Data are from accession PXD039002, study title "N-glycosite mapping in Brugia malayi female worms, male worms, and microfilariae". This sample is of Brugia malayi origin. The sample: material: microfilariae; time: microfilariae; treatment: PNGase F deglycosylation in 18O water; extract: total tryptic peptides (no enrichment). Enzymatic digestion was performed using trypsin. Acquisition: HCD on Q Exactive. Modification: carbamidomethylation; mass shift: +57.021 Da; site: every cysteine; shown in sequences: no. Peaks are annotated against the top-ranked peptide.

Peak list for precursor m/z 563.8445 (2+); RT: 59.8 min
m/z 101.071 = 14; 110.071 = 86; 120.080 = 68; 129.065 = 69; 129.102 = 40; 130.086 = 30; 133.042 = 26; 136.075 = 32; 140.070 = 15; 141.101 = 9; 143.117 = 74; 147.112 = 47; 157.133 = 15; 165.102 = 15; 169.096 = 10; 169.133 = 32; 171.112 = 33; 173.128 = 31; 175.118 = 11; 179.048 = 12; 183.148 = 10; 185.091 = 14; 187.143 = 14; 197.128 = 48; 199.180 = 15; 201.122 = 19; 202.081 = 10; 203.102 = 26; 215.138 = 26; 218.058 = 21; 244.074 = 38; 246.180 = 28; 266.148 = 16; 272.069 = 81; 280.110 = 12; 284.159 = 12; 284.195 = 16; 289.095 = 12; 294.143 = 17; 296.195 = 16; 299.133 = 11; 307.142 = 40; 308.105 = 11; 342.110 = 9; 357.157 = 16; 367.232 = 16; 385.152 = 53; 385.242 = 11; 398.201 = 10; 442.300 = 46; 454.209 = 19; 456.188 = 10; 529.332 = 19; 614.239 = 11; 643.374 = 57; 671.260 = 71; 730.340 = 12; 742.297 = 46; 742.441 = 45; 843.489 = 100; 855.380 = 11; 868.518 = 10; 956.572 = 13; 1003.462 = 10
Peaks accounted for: 147.112 -> y1; 246.180 -> y2; 442.300 -> y4; 529.332 -> y5; 643.374 -> y6; 742.441 -> y7; 843.489 -> y8; 956.572 -> y9; 171.112 -> b2; 284.195 -> b3; 385.242 -> b4; 129.102 -> y1-H2O; 130.086 -> y1-NH3; 367.232 -> b4-H2O; 143.117 -> a2; 266.148 -> int(SPV-H2O); 284.159 -> int(SPV); 296.195 -> int(PVV); 299.133 -> int(NSP); 398.201 -> int(VNSP)
Match: GLITVNSPVVK (confidence 99%)
Molecular formula: C51H91N13O15
Monoisotopic mass: 1125.6758 Da
Explained intensity: 36%
Bond coverage: 8 of 10
Neutral mass: 1125.674 Da